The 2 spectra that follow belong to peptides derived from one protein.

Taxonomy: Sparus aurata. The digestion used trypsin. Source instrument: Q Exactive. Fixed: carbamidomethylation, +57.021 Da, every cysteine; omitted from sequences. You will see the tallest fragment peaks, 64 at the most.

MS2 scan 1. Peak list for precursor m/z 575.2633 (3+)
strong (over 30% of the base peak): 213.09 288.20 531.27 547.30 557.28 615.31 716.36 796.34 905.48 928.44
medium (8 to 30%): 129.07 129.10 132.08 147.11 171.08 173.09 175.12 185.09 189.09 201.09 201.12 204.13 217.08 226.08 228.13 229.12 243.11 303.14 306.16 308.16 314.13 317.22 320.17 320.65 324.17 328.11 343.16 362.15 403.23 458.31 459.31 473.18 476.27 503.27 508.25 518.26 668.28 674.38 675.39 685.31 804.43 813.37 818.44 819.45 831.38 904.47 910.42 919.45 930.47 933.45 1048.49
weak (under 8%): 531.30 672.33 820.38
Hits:
* VSHPSCQPDTPDDLR - very strong, 99%
Explained peaks: 175.12 is y1; 288.20 is y2; 306.16 is b3-H2O; 308.16 is y5++; 314.13 is internal PDT; 324.17 is b3; 328.11 is internal PDD; 403.23 is y3; 473.18 is internal PSCQ; 508.25 is b5; 518.26 is y4; 615.31 is y5; 668.28 is b6; 716.36 is y6; 796.34 is b7; 813.37 is y7-H2O; 831.38 is y7; 910.42 is y8-H2O; 928.44 is y8

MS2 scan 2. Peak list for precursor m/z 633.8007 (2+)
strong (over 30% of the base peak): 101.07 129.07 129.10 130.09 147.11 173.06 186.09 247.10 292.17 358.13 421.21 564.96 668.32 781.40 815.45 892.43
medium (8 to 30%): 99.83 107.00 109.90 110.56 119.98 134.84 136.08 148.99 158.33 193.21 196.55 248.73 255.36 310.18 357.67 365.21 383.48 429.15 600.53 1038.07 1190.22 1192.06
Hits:
* DGGQQLTQEYK - very strong, 99%
Explained peaks: 101.07 is Q immonium; 129.10 is y1-H2O; 130.09 is y1-NH3; 136.08 is Y immonium; 147.11 is y1; 173.06 is b2; 292.17 is y2-H2O; 310.18 is y2; 358.13 is b4; 421.21 is y3-H2O; 668.32 is y5; 781.40 is y6; 892.43 is y7-NH3

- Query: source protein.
  Maleylacetoacetate isomerase (GSTZ1, A0A671U9Y0).

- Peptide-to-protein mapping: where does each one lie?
  DGGQQLTQEYK (43-53), VSHPSCQPDTPDDLR (202-216).

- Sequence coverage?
  The covered part amounts to 26 of 217 residues (12%).